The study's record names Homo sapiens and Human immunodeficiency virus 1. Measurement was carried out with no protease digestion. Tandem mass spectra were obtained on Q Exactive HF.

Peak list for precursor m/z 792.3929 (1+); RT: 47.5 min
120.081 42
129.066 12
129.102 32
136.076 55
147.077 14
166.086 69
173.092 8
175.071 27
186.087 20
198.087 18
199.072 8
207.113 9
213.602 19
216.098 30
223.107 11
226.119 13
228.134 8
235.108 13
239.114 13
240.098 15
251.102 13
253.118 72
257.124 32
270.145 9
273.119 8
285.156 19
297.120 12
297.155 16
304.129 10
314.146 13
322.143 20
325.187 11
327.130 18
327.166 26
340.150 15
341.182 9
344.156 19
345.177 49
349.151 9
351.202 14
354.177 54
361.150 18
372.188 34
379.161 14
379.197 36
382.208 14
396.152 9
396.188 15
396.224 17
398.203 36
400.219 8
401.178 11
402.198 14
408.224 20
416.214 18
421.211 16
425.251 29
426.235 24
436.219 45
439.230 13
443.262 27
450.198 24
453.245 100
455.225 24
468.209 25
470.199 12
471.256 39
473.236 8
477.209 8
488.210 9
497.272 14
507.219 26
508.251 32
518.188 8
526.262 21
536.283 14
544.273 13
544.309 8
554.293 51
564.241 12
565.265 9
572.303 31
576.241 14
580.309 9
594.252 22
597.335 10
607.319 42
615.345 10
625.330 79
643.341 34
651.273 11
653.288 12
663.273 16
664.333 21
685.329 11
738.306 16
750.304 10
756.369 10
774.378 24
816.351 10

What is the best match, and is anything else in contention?
GAVGSVTAM - 99%

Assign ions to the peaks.
129.066 b2, 228.134 b3, 285.156 b4, 322.143 y3, 345.177 internal GSVT, 354.177 b5-H2O, 372.188 b5, 421.211 y4, 443.262 a6, 453.245 b6-H2O, 471.256 b6, 544.309 a7, 554.293 b7-H2O, 565.265 y6, 572.303 b7, 615.345 a8, 625.330 b8-H2O, 643.341 b8, 664.333 y7, 774.378 parent-H2O

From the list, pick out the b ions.
b2, b3, b4, b5, b6, b7 and b8.

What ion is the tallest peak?
For m/z 453.245, the assignment is b6-H2O: the first 6 residues (GAVGSV), charge 1+ after loss of water.

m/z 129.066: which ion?
m/z: 129.066 | Ion: b2 | Description: the first 2 residues (GA), charge 1+

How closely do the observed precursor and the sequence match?
The theoretical m/z is 792.3920, which gives an error of +1.1 ppm.